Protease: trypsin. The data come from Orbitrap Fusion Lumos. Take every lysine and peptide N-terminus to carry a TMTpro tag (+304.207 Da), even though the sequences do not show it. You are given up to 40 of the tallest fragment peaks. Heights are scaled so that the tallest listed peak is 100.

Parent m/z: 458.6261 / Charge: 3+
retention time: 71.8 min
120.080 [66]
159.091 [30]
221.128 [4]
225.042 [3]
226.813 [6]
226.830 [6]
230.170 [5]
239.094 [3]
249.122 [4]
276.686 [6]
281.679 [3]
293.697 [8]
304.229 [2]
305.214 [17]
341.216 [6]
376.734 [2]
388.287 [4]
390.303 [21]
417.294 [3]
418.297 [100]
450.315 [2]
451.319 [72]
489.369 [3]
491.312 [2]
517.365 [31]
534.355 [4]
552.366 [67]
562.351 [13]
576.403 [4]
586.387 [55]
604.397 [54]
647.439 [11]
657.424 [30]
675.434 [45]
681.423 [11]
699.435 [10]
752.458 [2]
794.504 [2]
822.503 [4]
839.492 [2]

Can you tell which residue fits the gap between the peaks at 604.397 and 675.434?
Observed difference: 71.037. Matching residue: alanine (A). Residue mass: 71.037.

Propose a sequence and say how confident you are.
IVSAFTK
Certainty: very strong, 98%

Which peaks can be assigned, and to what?
451.32 y1
552.37 y2
276.69 y2++
699.44 y3
418.30 b1
517.37 b2
604.40 b3
675.43 b4
822.50 b5
534.36 y2-H2O
681.42 y3-H2O
341.22 y3-H2O++
752.46 y4-H2O
376.73 y4-H2O++
839.49 y5-H2O
586.39 b3-H2O
657.42 b4-H2O
390.30 a1
489.37 a2
576.40 a3
647.44 a4
794.50 a5
221.13 int. FT-CO
249.12 int. FT
120.08 immonium F
305.21 tag ion

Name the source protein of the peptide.
Uncharacterized protein (Bd1904, Q6MLV0), residues 117 to 123.

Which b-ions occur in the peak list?
b1, b2, b3, b4 and b5.